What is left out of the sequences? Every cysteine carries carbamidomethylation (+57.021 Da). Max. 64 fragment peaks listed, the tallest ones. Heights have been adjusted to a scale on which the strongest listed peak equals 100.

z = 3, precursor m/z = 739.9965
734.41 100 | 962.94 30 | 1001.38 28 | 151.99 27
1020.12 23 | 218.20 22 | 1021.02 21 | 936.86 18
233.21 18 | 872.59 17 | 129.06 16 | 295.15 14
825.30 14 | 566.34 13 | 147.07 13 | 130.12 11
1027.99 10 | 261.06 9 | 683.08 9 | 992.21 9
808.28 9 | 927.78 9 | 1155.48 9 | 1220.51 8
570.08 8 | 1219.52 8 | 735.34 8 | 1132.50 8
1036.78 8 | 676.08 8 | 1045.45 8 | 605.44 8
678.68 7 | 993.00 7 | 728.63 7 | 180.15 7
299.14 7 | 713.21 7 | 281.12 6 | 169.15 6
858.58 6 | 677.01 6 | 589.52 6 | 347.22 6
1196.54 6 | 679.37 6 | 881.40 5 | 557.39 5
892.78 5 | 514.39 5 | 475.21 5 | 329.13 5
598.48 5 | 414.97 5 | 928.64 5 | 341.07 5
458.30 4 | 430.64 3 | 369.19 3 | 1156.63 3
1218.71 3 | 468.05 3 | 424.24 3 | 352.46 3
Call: [Acetyl]-HDCDLLREQFEEEQEAK [0.80]
Assigned peaks: 1001.38: b15(2+); 151.99: a1; 1020.12: y16(2+); 218.20: y2; 936.86: b14(2+); 872.59: b13(2+); 129.06: y1-18; 295.15: b2; 825.30: y13(2+); 147.07: y1; 683.08: b5; 808.28: b12(2+); 927.78: b14-18(2+) or b14-17(2+); 570.08: b4; 605.44: b9(2+); 678.68: b10(2+); 180.15: b1; 347.22: y3; 475.21: y4; 329.13: y3-18

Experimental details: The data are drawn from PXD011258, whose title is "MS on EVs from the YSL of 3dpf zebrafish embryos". Sample origin: Danio rerio. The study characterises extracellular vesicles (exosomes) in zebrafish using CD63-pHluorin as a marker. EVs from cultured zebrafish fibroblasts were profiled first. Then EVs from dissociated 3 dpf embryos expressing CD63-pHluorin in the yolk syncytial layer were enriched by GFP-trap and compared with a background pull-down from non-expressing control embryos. Recorded for this sample: material: extracellular vesicles. The proteins had been digested by trypsin. The fragmentation method was HCD, and the measurements were made on LTQ Orbitrap. MS2 resolution: low (0.5 m/z tolerance).